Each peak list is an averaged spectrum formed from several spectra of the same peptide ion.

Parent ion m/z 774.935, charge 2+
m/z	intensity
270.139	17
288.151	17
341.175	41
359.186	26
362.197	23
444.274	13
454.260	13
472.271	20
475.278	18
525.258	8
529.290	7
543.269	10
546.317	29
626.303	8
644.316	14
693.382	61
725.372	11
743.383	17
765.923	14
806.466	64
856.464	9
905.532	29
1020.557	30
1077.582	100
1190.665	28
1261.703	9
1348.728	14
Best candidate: SLSALGDVIFALSQK - almost certain
PTMs: none
Formula: C70H117N17O22
Calculated mass: 1547.8559 Da
Share of listed intensity explained: 97%
Backbone bonds with an ion: 11 of 14
Stretches of unproven order: S1-L2, S13-K15
Matched peaks: b3-H2O 270.139 | b3 288.151 | b4-H2O 341.175 | b4 359.186 | y3 362.197 | a5 444.274 | b5-H2O 454.260 | b5 472.271 | y4 475.278 | b6 529.290 | y5 546.317 | b7-H2O 626.303 | b7 644.316 | y6 693.382 | b8-H2O 725.372 | b8 743.383 | precursor-H2O++ 765.923 | y7 806.466 | b9 856.464 | y8 905.532 | y9 1020.557 | y10 1077.582 | y11 1190.665 | y12 1261.703 | y13 1348.728

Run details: Sample source (organism): Zea mays. Fragmented by CID.